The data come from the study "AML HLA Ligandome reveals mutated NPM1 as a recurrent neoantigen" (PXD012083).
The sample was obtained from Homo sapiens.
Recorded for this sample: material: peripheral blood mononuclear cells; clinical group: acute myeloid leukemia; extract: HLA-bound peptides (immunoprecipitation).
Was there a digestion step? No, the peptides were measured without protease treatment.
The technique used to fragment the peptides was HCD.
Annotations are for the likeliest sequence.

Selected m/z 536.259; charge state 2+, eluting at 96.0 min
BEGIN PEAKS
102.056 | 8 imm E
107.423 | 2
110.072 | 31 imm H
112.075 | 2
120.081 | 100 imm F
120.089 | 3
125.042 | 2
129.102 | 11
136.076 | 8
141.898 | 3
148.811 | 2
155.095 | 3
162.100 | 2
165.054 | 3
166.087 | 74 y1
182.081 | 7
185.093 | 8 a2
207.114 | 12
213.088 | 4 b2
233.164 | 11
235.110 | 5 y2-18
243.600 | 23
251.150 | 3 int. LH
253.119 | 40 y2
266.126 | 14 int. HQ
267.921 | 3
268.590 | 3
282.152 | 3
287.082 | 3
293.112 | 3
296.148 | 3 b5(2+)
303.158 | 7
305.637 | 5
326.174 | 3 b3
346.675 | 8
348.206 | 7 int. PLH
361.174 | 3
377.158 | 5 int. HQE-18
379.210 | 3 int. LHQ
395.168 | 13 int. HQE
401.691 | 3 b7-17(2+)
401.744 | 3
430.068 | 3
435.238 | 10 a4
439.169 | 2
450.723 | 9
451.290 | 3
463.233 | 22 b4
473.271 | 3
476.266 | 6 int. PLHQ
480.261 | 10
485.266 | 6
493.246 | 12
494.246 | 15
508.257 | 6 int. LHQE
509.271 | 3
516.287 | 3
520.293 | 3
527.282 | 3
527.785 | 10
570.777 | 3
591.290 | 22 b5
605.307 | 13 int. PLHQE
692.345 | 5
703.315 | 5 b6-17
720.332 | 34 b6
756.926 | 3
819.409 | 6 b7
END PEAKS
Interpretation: DPLHQEVSF
Estimated probability: 0.99
Not ruled out: none in contention
Theoretical neutral mass: 1070.5033 Da
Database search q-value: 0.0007
Protein: E3 ubiquitin-protein ligase RNF38 (RNF38, Q9H0F5)
Taxon: Homo sapiens
Stretches of unproven order: D1-P2